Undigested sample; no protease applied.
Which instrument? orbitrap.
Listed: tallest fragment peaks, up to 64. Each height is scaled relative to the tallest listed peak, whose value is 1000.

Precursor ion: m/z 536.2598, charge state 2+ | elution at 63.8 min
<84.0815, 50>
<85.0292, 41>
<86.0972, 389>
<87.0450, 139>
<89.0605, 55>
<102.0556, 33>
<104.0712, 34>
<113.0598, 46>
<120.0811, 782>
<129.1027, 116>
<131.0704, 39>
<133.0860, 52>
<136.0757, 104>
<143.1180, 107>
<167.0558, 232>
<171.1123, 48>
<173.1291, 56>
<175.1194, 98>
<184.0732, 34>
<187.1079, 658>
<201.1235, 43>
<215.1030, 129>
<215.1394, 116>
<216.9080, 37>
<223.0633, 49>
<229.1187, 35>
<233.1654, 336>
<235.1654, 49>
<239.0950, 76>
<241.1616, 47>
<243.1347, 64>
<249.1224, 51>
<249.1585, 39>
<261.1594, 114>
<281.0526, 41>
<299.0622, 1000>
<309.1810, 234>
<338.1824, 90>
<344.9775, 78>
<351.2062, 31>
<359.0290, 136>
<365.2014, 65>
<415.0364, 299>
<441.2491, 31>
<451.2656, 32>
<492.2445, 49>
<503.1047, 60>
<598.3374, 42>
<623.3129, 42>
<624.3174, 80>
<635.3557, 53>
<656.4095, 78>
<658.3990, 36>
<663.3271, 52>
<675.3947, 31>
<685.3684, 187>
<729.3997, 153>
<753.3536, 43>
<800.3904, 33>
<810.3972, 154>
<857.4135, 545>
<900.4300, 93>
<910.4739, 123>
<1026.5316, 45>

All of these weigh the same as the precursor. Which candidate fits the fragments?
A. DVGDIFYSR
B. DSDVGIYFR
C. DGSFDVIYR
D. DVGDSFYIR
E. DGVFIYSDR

Option D. Matched fragment ions of the b and y series: 5 for A, 2 for B, 3 for C, 7 for D and 2 for E.

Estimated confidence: 0.99
Peak annotations: 86.0972 is imm. L/I; 120.0811 is imm. F; 136.0757 is imm. Y; 175.1194 is y1; 187.1079 is a2; 215.1030 is b2; 451.2656 is y3; 598.3374 is y4; 685.3684 is y5; 800.3904 is y6; 857.4135 is y7